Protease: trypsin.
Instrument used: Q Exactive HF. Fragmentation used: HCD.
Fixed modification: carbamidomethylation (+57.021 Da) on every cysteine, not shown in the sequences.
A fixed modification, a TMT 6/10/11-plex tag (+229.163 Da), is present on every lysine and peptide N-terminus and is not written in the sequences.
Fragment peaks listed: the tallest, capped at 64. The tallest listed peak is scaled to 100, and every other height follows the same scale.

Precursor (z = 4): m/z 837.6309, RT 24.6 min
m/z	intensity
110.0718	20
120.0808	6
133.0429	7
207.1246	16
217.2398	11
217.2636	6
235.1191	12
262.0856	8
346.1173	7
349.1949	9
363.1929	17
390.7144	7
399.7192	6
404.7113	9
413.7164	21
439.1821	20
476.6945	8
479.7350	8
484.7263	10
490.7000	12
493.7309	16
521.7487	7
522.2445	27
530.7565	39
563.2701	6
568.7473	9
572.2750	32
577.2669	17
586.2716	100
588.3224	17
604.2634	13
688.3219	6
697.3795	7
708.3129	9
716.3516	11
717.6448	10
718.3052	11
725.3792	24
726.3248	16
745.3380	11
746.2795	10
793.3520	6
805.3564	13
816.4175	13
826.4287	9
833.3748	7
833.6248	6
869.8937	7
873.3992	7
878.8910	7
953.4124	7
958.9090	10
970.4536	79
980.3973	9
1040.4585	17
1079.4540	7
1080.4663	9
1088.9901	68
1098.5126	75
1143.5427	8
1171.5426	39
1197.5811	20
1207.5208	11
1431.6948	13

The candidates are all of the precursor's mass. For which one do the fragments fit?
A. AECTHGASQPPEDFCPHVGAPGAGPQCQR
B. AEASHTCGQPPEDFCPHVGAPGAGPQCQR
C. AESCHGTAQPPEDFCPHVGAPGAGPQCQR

Choice B (AEASHTCGQPPEDFCPHVGAPGAGPQCQR). Matched b and y ions per candidate: 20 for A, 26 for B and 20 for C.

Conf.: confident
Assignments:
ion	m/z
y5	688.32
y6	745.34
y8	873.40
y9	970.45
y11	1098.51
y12	1197.58
y14	1431.69
y14^2	716.35
y16^2	869.89
y19^2	1040.46
y20^2	1088.99
y20^3	726.32
b4	588.32
b5	725.38
b5^2	363.19
b6	826.43
b6^2	413.72
b7^2	493.73
b8^2	522.24
b9	1171.54
b9^2	586.27
b13^2	805.36
b14^2	878.89
b15^2	958.91
b17^3	717.64
b20^3	793.35
y9-17	953.41
y20-17^2	1080.47
b6-18^2	404.71
b7-18^2	484.73
b9-18^2	577.27
a5	697.38
a9	1143.54
precursor-17^4	833.37
internal-PH-28	207.12
internal-PH	235.12
internal-TC	262.09
internal-CGQ	346.12
internal-PPED	439.18
internal-PPEDFC	746.28
H immonium	110.07
F immonium	120.08
C(cam) immonium	133.04
precursor-17^4 M+1	833.62